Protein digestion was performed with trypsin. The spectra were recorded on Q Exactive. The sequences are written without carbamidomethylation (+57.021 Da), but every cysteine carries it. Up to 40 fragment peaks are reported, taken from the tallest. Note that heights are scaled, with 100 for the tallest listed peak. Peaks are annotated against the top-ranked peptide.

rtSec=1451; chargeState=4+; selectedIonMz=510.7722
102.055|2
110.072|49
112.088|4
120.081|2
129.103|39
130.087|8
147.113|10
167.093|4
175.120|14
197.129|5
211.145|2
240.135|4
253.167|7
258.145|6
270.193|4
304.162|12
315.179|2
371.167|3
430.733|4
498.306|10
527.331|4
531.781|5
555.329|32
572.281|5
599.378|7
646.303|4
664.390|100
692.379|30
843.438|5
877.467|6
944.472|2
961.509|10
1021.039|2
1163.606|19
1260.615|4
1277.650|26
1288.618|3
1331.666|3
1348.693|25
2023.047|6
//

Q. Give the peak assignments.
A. 175.120 [y1], 304.162 [y2], 430.733 [y7++], 961.509 [y8], 531.781 [y9++], 1163.606 [y10], 1277.650 [y11], 1348.693 [y12], 270.193 [b2], 498.306 [b4], 555.329 [b5], 877.467 [b8], 572.281 [y4-NH3], 843.438 [y7-NH3], 1260.615 [y11-NH3], 1331.666 [y12-NH3], 253.167 [b2-NH3], 527.331 [a5], 102.055 [immonium E], 110.072 [immonium H], 112.088 [immonium R-NH3]

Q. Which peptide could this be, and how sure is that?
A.
- IRVEGHANTTTGTLREER	0.99

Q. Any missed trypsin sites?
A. Yes, 2; the enzyme did not cut after R2 and R15.

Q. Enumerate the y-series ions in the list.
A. y1, y2, y7, y8, y9, y10, y11 and y12.